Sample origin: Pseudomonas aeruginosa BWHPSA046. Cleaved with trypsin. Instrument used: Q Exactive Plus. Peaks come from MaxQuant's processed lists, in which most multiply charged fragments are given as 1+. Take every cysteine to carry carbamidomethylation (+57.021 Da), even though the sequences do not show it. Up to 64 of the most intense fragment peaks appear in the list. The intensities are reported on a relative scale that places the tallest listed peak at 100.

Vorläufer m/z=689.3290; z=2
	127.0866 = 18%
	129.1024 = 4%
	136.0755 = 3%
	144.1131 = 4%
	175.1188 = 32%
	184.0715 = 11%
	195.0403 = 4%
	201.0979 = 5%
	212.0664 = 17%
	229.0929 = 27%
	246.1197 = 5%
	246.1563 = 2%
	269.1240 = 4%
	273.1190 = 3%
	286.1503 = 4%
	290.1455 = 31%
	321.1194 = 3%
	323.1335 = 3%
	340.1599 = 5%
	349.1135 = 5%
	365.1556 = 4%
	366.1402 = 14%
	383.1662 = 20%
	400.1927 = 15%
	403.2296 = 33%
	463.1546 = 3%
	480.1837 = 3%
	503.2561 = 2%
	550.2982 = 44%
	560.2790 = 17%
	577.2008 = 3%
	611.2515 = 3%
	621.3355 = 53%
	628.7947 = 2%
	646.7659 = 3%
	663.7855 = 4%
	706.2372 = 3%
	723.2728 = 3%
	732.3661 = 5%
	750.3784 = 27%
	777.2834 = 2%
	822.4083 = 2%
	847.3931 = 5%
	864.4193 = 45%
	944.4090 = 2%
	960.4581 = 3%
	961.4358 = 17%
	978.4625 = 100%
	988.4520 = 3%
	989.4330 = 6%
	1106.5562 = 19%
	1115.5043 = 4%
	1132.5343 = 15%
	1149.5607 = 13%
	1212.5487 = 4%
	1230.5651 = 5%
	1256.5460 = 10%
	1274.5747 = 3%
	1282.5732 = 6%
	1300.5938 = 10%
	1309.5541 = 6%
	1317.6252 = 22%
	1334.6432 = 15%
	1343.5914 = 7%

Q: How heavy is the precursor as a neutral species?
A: 1376.643 Da, the result of (m/z minus 1.00728) times 2.

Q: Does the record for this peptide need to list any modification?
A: Yes, as follows: carbamylation on K3.

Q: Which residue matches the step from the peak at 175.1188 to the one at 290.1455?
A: Observed difference: 115.0267. Matching residue: aspartate (D). Residue mass: 115.0269.

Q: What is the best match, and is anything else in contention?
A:
  NNK[+43.0058]NNEAFIDR: 90%

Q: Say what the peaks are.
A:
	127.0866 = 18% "unassigned"
	129.1024 = 4% "unassigned"
	136.0755 = 3% "unassigned"
	144.1131 = 4% "unassigned"
	175.1188 = 32% "y1"
	184.0715 = 11% "unassigned"
	195.0403 = 4% "unassigned"
	201.0979 = 5% "a2"
	212.0664 = 17% "b2-NH3"
	229.0929 = 27% "b2"
	246.1197 = 5% "unassigned"
	246.1563 = 2% "unassigned"
	269.1240 = 4% "unassigned"
	273.1190 = 3% "y2-NH3"
	286.1503 = 4% "internal NK[+43.0058]"
	290.1455 = 31% "y2"
	321.1194 = 3% "unassigned"
	323.1335 = 3% "unassigned"
	340.1599 = 5% "unassigned"
	349.1135 = 5% "unassigned"
	365.1556 = 4% "unassigned"
	366.1402 = 14% "unassigned"
	383.1662 = 20% "b3-NH3"
	400.1927 = 15% "b3"
	403.2296 = 33% "y3"
	463.1546 = 3% "unassigned"
	480.1837 = 3% "unassigned"
	503.2561 = 2% "unassigned"
	550.2982 = 44% "y4"
	560.2790 = 17% "unassigned"
	577.2008 = 3% "unassigned"
	611.2515 = 3% "b5-NH3"
	621.3355 = 53% "y5"
	628.7947 = 2% "unassigned"
	646.7659 = 3% "unassigned"
	663.7855 = 4% "unassigned"
	706.2372 = 3% "unassigned"
	723.2728 = 3% "unassigned"
	732.3661 = 5% "y6-H2O"
	750.3784 = 27% "y6"
	777.2834 = 2% "unassigned"
	822.4083 = 2% "unassigned"
	847.3931 = 5% "y7-NH3"
	864.4193 = 45% "y7"
	944.4090 = 2% "unassigned"
	960.4581 = 3% "y8-H2O"
	961.4358 = 17% "y8-NH3"
	978.4625 = 100% "y8"
	988.4520 = 3% "unassigned"
	989.4330 = 6% "unassigned"
	1106.5562 = 19% "unassigned"
	1115.5043 = 4% "unassigned"
	1132.5343 = 15% "y9-NH3"
	1149.5607 = 13% "y9"
	1212.5487 = 4% "unassigned"
	1230.5651 = 5% "unassigned"
	1256.5460 = 10% "unassigned"
	1274.5747 = 3% "unassigned"
	1282.5732 = 6% "unassigned"
	1300.5938 = 10% "unassigned"
	1309.5541 = 6% "unassigned"
	1317.6252 = 22% "unassigned"
	1334.6432 = 15% "unassigned"
	1343.5914 = 7% "unassigned"

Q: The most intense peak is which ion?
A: The m/z 978.4625 peak is y8, meaning the last 8 residues (NNEAFIDR), charge 1+.

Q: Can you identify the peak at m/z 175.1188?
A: At m/z 175.1188: y1, corresponding to the last residue (R), charge 1+.

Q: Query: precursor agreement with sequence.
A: m/z calculated: 689.3289. Resulting error: +0.1 ppm.